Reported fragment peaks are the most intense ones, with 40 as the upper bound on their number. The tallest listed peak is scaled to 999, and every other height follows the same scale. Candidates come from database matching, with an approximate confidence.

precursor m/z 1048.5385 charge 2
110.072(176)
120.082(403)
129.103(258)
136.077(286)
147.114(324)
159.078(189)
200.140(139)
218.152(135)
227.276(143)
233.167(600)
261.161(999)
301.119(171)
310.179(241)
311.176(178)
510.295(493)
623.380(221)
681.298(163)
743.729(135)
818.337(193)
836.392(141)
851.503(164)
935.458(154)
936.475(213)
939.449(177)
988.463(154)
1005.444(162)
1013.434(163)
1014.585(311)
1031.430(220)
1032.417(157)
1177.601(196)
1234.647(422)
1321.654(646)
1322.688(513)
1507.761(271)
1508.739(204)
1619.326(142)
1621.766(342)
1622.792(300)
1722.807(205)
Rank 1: LFLTNE(+57.02)SGYYLDISLYK
Est. probability: 45%
Alternative assignments: LFITNE(+57.02)SGYYLDISLYK (prob. 45%)
Observed mass: 2095.062 Da
Annotated peaks, assuming the first: 120.08 (imm F), 129.10 (y1-H2O), 136.08 (imm Y), 147.11 (y1), 233.17 (a2), 261.16 (b2), 310.18 (y2), 510.30 (y4), 623.38 (y5), 851.50 (y7), 1177.60 (y9), 1234.65 (y10), 1321.65 (y11), 1507.76 (y12), 1621.77 (y13), 1722.81 (y14)

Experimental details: The sample was obtained from Homo sapiens. Sample conditions: material: RNA pull-down eluate; treatment: bait: biotinylated antisense HILPS RNA (control). Digestion enzyme: trypsin. Tandem mass spectra were obtained on Q Exactive by means of HCD fragmentation.